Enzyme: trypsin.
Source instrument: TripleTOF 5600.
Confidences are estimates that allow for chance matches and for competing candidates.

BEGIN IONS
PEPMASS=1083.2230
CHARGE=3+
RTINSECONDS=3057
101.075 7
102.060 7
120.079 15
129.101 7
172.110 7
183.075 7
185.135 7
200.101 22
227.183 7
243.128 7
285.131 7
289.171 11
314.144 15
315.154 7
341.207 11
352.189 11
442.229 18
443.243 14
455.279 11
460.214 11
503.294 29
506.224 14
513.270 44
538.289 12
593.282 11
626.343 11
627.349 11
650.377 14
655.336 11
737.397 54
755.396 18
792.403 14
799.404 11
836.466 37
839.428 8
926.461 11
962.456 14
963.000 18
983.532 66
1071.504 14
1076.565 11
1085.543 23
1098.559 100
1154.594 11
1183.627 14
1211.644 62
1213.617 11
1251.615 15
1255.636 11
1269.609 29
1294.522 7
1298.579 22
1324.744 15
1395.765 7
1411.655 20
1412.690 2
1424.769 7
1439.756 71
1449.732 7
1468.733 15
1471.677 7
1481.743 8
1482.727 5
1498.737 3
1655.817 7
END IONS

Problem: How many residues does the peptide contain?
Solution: 29 amino acid residues.

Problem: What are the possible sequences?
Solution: AQLEAIEDKSPSPTDLLDLLDFVSFTINR
Confidence in the match: confident

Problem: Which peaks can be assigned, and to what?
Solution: 1098.559 y(9) | 1439.756 y(12) | 983.532 y(8) | 1211.644 y(10) | 737.397 y(6) | 513.270 b(5) | 836.466 y(7) | 503.294 y(4) | 1085.543 b(10) | 200.101 b(2) | 442.229 b(4) | 755.396 b(7) | 1324.744 y(11) | 120.079 F immonium | 1251.615 b(12)-H2O | 626.343 b(6) | 839.428 b(16)-H2O++ | 183.075 b(2)-NH3 | 172.110 a(2) | 1449.732 b(14)-H2O

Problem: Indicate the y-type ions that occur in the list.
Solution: y4, y6, y7, y8, y9, y10, y11 and y12.

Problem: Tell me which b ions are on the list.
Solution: b2, b4, b5, b6, b7 and b10.

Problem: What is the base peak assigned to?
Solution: It is y(9) at m/z 1098.559: the last 9 residues (DFVSFTINR), charge 1+.